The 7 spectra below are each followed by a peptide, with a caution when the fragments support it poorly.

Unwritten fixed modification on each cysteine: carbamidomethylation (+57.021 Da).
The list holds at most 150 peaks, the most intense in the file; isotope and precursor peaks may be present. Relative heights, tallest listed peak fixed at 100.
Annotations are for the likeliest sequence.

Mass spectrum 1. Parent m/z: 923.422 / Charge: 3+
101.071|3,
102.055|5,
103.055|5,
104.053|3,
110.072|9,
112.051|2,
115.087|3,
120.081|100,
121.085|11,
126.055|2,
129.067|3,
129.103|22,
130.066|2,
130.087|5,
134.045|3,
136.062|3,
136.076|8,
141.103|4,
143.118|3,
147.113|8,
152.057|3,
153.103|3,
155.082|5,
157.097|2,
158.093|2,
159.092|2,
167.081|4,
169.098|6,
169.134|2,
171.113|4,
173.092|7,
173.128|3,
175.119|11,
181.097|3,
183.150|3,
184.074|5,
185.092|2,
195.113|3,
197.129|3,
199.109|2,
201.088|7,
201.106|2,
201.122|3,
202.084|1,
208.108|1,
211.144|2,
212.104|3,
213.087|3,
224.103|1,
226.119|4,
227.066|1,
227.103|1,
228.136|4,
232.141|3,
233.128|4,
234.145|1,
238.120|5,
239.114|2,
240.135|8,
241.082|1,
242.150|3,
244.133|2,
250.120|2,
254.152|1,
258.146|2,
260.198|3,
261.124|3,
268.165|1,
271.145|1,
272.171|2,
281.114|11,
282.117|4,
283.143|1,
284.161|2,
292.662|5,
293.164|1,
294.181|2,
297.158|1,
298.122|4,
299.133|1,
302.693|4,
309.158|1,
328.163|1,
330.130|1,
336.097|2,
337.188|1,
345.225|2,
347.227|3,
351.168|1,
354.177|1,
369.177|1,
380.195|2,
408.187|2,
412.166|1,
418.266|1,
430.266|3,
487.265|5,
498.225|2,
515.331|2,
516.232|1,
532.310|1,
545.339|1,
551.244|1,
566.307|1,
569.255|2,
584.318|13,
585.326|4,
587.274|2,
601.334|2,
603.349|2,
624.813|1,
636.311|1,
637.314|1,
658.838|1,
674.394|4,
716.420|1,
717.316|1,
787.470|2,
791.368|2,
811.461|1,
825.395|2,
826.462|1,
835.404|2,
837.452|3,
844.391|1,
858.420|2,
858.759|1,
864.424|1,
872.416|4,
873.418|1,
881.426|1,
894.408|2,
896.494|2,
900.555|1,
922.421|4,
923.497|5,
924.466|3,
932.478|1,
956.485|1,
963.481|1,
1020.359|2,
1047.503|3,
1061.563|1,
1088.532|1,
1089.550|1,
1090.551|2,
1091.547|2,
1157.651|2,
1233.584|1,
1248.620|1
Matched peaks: y1 +K 147.113, y2 +L 260.198, y3 +S 347.227, y4 +A 418.266, y5 +N 532.310, y6 +A 603.349, y8 +LA 787.470, y9 +L 900.555, y11 +EQ 1157.651, b2 +AP 169.098, b3 +S[Phospho] 336.097, y1-H2O 129.103, y1-NH3 130.087, y4-NH3++ 201.122, y5-NH3++ 258.146, b3-H3PO4 238.120, a2 141.103, imm. Q 101.071, imm. E 102.055, imm. M 104.053, imm. H 110.072
Sequence: APS[Phospho]PMNGEHM[Oxidation]PQTHEQLLAANASLK, possible; else APS[Phospho]PM[Oxidation]NGEHMPQTHEQLLAANASLK, unlikely
Same sequence; the site is what is uncertain.

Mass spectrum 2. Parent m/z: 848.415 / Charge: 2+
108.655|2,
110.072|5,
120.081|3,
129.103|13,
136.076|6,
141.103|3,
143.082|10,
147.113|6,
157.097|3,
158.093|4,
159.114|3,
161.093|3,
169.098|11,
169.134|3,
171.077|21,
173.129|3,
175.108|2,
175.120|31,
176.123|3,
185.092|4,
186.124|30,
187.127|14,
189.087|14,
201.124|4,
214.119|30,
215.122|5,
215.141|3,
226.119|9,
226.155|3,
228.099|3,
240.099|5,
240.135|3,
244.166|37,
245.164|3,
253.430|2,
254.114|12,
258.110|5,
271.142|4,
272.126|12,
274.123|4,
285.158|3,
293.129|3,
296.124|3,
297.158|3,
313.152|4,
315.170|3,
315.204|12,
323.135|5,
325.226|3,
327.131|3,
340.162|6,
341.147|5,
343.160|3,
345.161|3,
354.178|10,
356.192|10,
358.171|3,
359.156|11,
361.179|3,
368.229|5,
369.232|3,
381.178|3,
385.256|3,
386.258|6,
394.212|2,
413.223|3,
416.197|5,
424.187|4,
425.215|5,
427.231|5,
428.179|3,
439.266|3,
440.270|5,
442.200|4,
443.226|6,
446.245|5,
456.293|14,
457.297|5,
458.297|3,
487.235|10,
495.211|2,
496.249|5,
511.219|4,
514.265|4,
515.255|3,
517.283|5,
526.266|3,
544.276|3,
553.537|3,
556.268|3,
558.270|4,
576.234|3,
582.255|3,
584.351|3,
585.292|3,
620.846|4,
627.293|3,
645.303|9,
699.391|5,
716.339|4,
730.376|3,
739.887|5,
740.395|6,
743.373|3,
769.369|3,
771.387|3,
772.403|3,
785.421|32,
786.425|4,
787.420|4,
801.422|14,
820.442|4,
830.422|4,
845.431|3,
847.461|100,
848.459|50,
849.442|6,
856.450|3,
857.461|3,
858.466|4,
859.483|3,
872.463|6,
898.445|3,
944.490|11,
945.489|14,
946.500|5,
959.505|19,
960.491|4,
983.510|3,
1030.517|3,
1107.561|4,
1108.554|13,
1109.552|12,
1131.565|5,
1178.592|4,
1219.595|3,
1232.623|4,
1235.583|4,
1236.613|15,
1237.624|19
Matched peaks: y1 +K 147.113, y2 +P 244.166, y3 +A 315.204, y4 +M 446.245, y5 +A 517.283, y9 801.422, y10 +A 872.463, y11 +S 959.505, y12 +A 1030.517, y13 +T 1131.565, y14 +T 1232.623, b2 +TS 189.087, y1-H2O 129.103, y2-H2O 226.155, b2-H2O 171.077, b3-H2O 272.126, b4-H2O 359.156, a2 161.093, int. AAA 214.119, int. AAM 274.123, int. AAAA 285.158, int. AAAM 345.161, int. AAA isotope 215.122
Sequence: TSTSSTTASAAAAAAMAPK, confident

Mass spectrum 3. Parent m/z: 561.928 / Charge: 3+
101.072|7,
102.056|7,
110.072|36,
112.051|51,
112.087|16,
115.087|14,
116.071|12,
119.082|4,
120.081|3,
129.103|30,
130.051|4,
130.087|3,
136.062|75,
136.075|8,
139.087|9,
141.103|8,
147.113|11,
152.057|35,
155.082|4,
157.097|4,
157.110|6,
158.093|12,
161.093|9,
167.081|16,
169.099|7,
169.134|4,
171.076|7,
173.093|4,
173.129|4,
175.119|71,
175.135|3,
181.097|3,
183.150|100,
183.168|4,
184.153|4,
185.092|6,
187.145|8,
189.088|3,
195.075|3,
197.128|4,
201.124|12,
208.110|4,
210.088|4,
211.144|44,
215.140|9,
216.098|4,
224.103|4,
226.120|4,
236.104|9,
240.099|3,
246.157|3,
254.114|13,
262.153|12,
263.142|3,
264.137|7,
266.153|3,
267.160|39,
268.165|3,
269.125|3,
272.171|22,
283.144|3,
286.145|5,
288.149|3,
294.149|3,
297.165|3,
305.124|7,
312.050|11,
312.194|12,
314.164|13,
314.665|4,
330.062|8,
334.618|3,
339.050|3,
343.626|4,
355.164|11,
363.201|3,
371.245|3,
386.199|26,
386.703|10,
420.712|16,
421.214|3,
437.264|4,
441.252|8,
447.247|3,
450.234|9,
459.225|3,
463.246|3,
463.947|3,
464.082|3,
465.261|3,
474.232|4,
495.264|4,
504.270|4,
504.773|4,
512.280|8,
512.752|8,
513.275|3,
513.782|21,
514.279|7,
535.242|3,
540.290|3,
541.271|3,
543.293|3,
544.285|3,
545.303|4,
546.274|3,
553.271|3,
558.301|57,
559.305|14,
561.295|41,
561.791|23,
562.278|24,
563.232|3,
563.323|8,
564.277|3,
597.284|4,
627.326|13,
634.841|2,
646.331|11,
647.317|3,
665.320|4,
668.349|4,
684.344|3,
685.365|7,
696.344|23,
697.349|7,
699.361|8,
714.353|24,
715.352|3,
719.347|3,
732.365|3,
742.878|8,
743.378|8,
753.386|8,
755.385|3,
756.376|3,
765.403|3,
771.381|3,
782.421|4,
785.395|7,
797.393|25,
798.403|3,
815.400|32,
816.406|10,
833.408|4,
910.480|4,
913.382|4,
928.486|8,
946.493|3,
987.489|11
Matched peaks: y1 +R 175.119, y2 +S 262.153, y3 +T 363.201, y4 +S 450.234, y5 +N 564.277, y6 +T 665.320, b2 +TS 189.088, b4 +ER 474.232, b5++ +P 286.145, b6 +P 668.349, y1-H2O 157.110, y1-NH3 158.093, y5-H2O 546.274, y6-H2O 647.317, y7-NH3 719.347, y12-H3PO4++ 634.841, y13-H3PO4++ 699.361, y14-H3PO4++ 742.878, b2-H2O 171.076, b5-H2O 553.271, a2 161.093, imm. E 102.056, imm. R-NH3 112.087, y14-H3PO4++ isotope 743.378
Sequence: TSERPPLS[Phospho]ATNSTSR, probable

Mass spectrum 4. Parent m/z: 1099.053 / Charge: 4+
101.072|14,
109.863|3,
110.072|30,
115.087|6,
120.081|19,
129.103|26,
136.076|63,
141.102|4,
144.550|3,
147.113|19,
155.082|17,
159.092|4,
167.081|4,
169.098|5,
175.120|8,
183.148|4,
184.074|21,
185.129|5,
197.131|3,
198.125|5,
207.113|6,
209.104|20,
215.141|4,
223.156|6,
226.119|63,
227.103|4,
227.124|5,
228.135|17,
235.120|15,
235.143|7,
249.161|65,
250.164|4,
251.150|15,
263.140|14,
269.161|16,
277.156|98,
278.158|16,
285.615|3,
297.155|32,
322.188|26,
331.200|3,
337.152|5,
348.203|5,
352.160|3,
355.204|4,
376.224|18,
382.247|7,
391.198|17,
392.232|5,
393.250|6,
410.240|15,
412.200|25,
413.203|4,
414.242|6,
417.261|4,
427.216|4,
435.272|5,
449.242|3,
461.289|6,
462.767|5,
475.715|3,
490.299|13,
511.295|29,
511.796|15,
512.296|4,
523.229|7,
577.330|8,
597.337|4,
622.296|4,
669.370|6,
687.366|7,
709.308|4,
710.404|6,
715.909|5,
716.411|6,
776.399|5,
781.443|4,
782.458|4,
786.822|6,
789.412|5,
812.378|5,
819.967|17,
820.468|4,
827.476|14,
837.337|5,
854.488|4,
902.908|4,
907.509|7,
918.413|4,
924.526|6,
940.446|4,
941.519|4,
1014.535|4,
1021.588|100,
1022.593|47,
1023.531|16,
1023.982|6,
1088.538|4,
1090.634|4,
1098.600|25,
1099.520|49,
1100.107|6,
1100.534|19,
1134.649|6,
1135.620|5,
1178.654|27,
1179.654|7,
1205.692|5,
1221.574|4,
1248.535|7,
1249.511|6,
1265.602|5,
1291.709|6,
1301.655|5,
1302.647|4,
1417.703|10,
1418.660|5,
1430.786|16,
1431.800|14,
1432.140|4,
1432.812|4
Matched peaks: y1 +K 147.113, y3 +FV 393.250, y3++ 197.131, y4 +P 490.299, y5 +S 577.330, y7 +HL 827.476, y7++ 414.242, y8 +P 924.526, y8++ 462.767, y9 +P 1021.588, y9++ 511.295, y10 +L 1134.649, y11 +A 1205.692, y14 +PGA 1430.786, y14++ 715.909, b2 +IY 277.156, b3 +V 376.224, b8 1014.535, y1-H2O 129.103, y8-NH3 907.509, a2 249.161, int. AP-CO 141.102, int. PG 155.082, int. AP 169.098, int. AL 185.129, int. QP-CO 198.125, int. HL-CO 223.156, int. QP 226.119, int. PE 227.103, int. VQ 228.135, int. PH 235.120, int. YV-CO 235.143, int. HL 251.150, int. YV 263.140, int. APGA 297.155, int. PHL 348.203, int. YVQ 391.198, int. PGAAL 410.240, int. PQW 412.200, int. SPEL 427.216, imm. Q 101.072, imm. H 110.072, imm. F 120.081, imm. Y 136.076, imm. W 159.092, int. QP isotope 227.124, a2 isotope 250.164, b2 isotope 278.158, int. PQW isotope 413.203, y9++ isotope 511.796, y9++ 2nd isotope 512.296, y14++ isotope 716.411, y9 isotope 1022.593, y14 isotope 1431.800, y14 2nd isotope 1432.812
Sequence: IYVQPQWVWDCVNDEELKSPELYAPGAALPPHLSPFVK, probable

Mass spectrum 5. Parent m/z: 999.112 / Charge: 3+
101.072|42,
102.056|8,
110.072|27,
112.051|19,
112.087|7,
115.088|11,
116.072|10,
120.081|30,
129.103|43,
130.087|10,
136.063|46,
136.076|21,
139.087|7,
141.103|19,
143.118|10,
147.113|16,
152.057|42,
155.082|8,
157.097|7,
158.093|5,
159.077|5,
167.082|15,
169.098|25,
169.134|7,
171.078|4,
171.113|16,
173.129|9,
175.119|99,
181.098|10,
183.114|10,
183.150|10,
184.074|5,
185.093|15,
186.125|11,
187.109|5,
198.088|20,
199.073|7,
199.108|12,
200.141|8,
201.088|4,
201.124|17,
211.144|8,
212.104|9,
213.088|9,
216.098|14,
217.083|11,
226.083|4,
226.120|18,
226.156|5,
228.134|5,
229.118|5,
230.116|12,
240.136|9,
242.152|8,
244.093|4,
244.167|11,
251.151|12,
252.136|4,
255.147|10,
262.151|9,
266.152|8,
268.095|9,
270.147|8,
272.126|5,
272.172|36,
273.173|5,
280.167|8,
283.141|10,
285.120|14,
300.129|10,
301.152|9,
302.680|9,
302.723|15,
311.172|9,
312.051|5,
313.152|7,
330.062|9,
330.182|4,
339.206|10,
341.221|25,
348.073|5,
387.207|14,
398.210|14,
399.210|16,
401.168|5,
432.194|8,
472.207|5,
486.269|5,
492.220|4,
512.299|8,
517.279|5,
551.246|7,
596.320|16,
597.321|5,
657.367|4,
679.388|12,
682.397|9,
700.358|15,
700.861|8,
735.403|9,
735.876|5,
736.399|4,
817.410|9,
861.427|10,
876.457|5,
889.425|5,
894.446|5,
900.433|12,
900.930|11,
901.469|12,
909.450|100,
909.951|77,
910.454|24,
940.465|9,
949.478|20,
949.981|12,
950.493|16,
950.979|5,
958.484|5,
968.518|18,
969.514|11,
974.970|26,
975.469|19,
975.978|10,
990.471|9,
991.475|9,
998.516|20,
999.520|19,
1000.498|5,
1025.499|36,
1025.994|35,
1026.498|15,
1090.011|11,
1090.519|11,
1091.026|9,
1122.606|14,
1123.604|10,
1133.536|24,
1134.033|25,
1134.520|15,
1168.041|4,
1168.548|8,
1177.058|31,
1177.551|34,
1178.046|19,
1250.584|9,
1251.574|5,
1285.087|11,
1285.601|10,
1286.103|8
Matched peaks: y1 +R 175.119, y4 +VPD 486.269, y14++ 700.358, y15++ +A 735.876, y16++ +Y 817.410, y18++ +PS 909.450, y19++ +M 974.970, y20++ +T 1025.499, y21++ +E 1090.011, y22++ +S 1133.536, y23++ +S 1177.058, y24++ +F 1250.584, b2 +LS 201.124, y1-NH3 158.093, y23-H2O++ 1168.041, y23-NH3++ 1168.548, y25-H3PO4++ 1285.087, b2-H2O 183.114, b3-H2O 311.172, b4-H3PO4 398.210, a2 173.129, int. SAA-H2O 212.104, int. SAA 230.116, int. AASA 301.152, imm. Q 101.072, imm. E 102.056, imm. R-NH3 112.087, imm. F 120.081, imm. Y 136.076, y14++ isotope 700.861, y18++ isotope 909.951, y18++ 2nd isotope 910.454, y19++ isotope 975.469, y19++ 2nd isotope 975.978, y20++ isotope 1025.994, y20++ 2nd isotope 1026.498, y21++ isotope 1090.519, y21++ 2nd isotope 1091.026, y22++ isotope 1134.033, y23++ isotope 1177.551, y23++ 2nd isotope 1178.046
Sequence: LSQS[Phospho]FSSETMPSYAGAQSAASANRVPDR, probable; else LS[Phospho]QSFSSETMPSYAGAQSAASANRVPDR, unlikely
Same sequence; the site is what is uncertain.

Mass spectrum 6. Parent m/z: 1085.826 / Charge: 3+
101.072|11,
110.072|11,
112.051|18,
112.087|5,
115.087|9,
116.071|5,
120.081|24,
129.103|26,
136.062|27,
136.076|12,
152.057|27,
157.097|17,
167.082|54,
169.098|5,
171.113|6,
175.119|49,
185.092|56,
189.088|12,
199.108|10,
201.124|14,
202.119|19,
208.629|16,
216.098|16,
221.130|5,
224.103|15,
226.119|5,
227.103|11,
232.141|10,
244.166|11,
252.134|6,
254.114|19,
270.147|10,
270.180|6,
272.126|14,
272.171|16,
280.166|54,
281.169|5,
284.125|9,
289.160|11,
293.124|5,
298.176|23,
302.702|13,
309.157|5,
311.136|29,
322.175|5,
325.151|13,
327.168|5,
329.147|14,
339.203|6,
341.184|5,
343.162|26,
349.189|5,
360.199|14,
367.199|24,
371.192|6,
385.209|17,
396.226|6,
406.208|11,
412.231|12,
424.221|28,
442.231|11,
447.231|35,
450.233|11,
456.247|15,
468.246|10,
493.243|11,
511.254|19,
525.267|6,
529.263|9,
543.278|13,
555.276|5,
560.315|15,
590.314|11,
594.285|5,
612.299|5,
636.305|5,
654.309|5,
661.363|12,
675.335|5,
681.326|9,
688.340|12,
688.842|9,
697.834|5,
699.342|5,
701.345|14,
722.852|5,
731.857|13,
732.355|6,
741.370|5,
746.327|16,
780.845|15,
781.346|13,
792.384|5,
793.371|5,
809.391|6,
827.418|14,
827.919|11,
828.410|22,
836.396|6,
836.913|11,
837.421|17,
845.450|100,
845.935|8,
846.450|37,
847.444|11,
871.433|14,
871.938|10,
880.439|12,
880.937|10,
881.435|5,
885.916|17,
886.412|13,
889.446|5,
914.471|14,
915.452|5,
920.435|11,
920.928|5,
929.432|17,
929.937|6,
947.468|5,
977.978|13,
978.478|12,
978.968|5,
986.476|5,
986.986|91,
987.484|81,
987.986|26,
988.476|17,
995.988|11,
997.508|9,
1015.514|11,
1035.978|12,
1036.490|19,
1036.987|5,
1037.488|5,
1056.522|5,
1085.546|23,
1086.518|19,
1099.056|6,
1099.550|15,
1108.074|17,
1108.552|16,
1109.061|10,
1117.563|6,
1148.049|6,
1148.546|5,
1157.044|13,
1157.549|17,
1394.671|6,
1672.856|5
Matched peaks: y1 +R 175.119, y2 +N 289.160, y3 +A 360.199, y4 +S 447.231, y5 +L 560.315, y6 +T 661.363, y8 +PS 845.450, y14++ 746.327, b4 329.147, b5 +L 442.231, b6 +S 529.263, y6-H2O++ 322.175, y8-NH3 828.410, y9-H3PO4 914.471, y10-H3PO4 1015.514, y15-H3PO4++ 780.845, y17-H3PO4++ 885.916, y18-H3PO4++ 929.432, b3-H2O 224.103, b4-H2O 311.136, b5-H2O 424.221, b6-H2O 511.254, b7-H2O 612.299, int. SPS-H2O 254.114, int. SPS 272.126, int. PSL-H2O 280.166, int. PSL 298.176, int. PSSA 343.162, int. SPSL 385.209, int. PSSAI 456.247, int. PSSAIS 543.278, imm. Q 101.072, imm. H 110.072, imm. R-NH3 112.087, int. PSL-H2O isotope 281.169, y15-H3PO4++ isotope 781.346, y8 isotope 846.450, y17-H3PO4++ isotope 886.412, y18-H3PO4++ isotope 929.937
Sequence: GSPSLSTSQPSSAISPLS[Phospho]PSGHTS[Phospho]PSTLSANR, likely; else GSPSLSTSQPSSAISPLSPS[Phospho]GHTS[Phospho]PSTLSANR, unlikely
Same sequence; the site is what is uncertain.

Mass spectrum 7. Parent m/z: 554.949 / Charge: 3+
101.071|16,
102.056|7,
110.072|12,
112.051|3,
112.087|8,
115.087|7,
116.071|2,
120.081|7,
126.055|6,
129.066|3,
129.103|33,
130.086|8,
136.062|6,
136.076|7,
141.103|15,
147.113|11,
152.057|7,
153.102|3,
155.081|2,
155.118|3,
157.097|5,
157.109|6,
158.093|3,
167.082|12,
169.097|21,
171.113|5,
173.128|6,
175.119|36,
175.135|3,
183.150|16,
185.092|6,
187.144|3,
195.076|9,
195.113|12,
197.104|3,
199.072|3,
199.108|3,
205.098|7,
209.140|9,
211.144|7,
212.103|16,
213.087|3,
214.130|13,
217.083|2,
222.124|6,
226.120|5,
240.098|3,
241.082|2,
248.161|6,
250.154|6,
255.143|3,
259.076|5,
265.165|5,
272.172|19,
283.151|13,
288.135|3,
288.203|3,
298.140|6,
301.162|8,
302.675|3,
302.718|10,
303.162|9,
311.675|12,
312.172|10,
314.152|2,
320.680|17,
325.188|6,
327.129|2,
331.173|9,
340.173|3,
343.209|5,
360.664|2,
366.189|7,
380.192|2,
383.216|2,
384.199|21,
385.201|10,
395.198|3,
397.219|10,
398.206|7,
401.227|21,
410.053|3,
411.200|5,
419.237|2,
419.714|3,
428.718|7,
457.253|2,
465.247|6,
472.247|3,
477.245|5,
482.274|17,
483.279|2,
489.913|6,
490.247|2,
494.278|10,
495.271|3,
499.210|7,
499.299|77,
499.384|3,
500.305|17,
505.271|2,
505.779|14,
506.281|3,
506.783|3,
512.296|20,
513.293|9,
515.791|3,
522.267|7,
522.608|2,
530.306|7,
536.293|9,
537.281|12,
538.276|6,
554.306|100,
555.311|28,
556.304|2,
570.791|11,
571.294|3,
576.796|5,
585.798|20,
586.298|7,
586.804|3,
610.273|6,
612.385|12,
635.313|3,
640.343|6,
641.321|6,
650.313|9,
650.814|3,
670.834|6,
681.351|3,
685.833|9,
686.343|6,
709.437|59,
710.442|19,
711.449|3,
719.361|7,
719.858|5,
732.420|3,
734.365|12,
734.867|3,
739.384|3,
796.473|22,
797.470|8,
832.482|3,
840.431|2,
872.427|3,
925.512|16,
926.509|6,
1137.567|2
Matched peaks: y1 +R 175.119, y2 +I 288.203, y4 +PN 499.299, y4++ 250.154, y5 +L 612.385, y6 +P 709.437, y7 +S 796.473, y8 +E 925.512, b2 +RG 214.130, b3 +S 301.162, b5 +T[Phospho]K 610.273, y1-H2O 157.109, y1-NH3 158.093, y4-NH3 482.274, b2-NH3 197.104, b3-H2O 283.151, b4-H3PO4 384.199, b5-H3PO4 512.296, b6-H3PO4++ 320.680, b6-H2O++ 360.664, b8-H3PO4++ 428.718, b9-H3PO4++ 477.245, int. LPN 325.188, imm. Q 101.071, imm. E 102.056, imm. R-NH3 112.087, b4-H3PO4 isotope 385.201, y4-NH3 isotope 483.279, y4 isotope 500.305, y6 isotope 710.442, y6 2nd isotope 711.449, y7 isotope 797.470, y8 isotope 926.509
Sequence: RGST[Phospho]KQESPLPNIR, likely; else RGS[Phospho]TKQESPLPNIR, unlikely
Same sequence; the site is what is uncertain.

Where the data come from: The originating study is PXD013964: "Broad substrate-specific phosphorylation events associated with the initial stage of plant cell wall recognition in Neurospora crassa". The biological material was derived from Neurospora crassa. Peptides were produced with trypsin as the protease. Acquired on Q Exactive.